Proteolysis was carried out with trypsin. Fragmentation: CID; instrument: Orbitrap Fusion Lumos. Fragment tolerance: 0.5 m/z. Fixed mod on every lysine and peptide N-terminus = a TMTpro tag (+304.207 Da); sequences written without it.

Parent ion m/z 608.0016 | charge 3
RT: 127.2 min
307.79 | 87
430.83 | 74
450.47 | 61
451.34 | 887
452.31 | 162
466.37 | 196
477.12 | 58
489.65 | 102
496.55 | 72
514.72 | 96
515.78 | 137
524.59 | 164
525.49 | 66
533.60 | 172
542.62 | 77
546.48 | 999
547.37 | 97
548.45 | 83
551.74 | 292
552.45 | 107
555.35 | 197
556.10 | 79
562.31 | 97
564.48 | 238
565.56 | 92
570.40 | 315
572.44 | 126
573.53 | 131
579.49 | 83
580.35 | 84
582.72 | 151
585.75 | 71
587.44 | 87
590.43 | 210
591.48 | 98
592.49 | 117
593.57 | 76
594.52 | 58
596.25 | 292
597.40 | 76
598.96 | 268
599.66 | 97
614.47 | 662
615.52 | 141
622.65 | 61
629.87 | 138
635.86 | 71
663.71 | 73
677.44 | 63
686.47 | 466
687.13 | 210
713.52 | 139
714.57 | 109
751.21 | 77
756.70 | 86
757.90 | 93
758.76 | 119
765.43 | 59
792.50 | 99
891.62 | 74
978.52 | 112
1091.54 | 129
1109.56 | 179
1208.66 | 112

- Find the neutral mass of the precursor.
  1820.983 Da [(m/z − 1.00728) × 3].

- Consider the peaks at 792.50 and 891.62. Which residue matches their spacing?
  The peaks are 99.12 apart, matching valine (V) with residue mass 99.07.

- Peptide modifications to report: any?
  No, none to report.

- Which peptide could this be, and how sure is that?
  1. NVLNDAVDLLEFR 0.90

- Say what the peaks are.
  451.34 [y3+]; 452.31 [y3+ isotope]; 466.37 [b6++]; 515.78 [b7++]; 564.48 [y4+ or b8-H2O++]; 573.53 [b8++]; 596.25 [y10++]; 614.47 [b3-NH3+]; 615.52 [b3-NH3+ isotope]; 629.87 [b9++]; 677.44 [y5+]; 686.47 [b10++]; 751.21 [b11++]; 792.50 [y6+]; 891.62 [y7+]

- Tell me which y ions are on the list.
  y3, y5, y6, y7 and y10.

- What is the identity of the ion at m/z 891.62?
  The m/z 891.62 peak is y7+, meaning the last 7 residues (VDLLEFR), charge 1+.

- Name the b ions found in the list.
  b6, b7, b8, b9, b10 and b11.

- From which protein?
  Intraflagellar transport protein 80 homolog (IFT80, Q9P2H3), residues 322 to 334.